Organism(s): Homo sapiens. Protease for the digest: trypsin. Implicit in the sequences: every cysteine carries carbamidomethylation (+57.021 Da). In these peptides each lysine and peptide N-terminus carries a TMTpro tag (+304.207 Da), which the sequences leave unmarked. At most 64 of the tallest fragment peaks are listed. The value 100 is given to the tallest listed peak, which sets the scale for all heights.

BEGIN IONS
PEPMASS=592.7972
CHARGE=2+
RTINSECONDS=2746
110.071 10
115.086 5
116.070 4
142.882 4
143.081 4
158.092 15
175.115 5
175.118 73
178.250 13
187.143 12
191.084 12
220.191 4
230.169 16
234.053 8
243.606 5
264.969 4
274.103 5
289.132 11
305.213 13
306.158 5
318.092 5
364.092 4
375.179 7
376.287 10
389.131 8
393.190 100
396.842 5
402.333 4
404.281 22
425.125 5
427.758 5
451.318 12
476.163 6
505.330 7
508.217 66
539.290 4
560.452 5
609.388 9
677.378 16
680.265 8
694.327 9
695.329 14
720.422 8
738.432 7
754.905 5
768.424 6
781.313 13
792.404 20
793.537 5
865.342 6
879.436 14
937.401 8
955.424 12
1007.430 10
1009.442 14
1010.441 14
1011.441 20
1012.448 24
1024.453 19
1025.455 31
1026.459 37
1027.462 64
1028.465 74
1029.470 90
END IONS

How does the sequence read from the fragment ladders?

Given a precursor m/z of 592.7972 and a charge of 2+, the neutral mass equals 1183.580 Da.

y series, reading in from the C-terminus, initial value water plus a proton (19.018):
y1 175.118: +156.100 = R
y2 306.158: +131.040 = M
y3 393.190: +87.032 = S
y4 508.217: +115.027 = D
y6 680.265: +172.048 = tentatively D + G, order unknown
y7 781.313: +101.048 = T
Remainder from the last y ion to MH+: 403.27 = V with the terminal +304.21

b series, read from the N-terminus, starting from a proton (1.007):
b1 404.281: +403.274 = V with the terminal +304.21
b2 505.330: +101.049 = T
b4 677.378: +172.048 = tentatively D + G, order unknown
b5 792.404: +115.026 = D
b6 879.436: +87.032 = S
Step from the final b ion to the whole peptide (MH+ - H2O): 287.14 = tentatively M + R, or T + W, order unknown

Partial sequence: VT<172.048>DSMR.

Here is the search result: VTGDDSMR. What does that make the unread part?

GD weighs 172.048, for the gap of 172.048.
The whole peptide comes to 1183.583 Da, against 1183.580 measured.

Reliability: high
Ion assignments: 158.092 y1-NH3+, 175.118 y1+, 274.103 internal TGD, 289.132 y2-NH3+, 305.213 whole tag, 306.158 y2+, 318.092 internal DDS, 375.179 y3-H2O+, 376.287 a1+, 389.131 internal TGDD, 393.190 y3+, 404.281 b1+, 505.330 b2+, 508.217 y4+, 677.378 b4+, 680.265 y6+, 781.313 y7+, 792.404 b5+, 879.436 b6+